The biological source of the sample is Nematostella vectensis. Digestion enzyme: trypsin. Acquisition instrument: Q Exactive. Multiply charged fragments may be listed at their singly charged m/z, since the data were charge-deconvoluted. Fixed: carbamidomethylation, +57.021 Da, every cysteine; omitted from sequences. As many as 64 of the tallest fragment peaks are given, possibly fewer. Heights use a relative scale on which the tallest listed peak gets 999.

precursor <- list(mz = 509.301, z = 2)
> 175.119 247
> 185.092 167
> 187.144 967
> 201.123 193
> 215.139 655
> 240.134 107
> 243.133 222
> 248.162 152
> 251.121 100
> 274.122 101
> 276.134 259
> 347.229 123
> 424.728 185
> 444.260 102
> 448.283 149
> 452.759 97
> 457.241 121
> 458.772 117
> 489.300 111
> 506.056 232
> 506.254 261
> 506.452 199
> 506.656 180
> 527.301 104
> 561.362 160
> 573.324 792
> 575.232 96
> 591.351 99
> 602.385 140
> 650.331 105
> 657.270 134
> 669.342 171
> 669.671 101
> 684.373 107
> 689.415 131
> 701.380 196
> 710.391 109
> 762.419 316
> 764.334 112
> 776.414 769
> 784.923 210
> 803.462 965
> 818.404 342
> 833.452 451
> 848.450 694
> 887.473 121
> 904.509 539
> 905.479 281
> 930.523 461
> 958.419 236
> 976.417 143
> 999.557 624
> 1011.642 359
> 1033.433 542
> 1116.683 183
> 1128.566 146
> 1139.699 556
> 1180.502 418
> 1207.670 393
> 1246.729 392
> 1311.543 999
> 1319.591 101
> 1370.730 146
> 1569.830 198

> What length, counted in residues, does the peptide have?
Residue count: 9.

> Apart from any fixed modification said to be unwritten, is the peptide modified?
Nope.

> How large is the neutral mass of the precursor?
1016.587 Da; that is (m/z − 1.00728) times 2.

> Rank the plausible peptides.
ITNQLTSLK (0.99)

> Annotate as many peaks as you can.
ion	m/z
a2	187.144
y7	803.462
b2	215.139
y8	904.509
y5	561.362
y6	689.415
y3	347.229
b4	457.241
y8 2+	452.759

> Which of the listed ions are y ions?
y3, y5, y6, y7 and y8.

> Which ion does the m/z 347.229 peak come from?
Assignment for m/z 347.229: y3, i.e. the last 3 residues (SLK), charge 1+.

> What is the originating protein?
26S proteasome non-ATPase regulatory subunit 7 (NEMVEDRAFT_v1g161920, A7RRK5), residues 193 to 201.

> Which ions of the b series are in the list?
b2 and b4.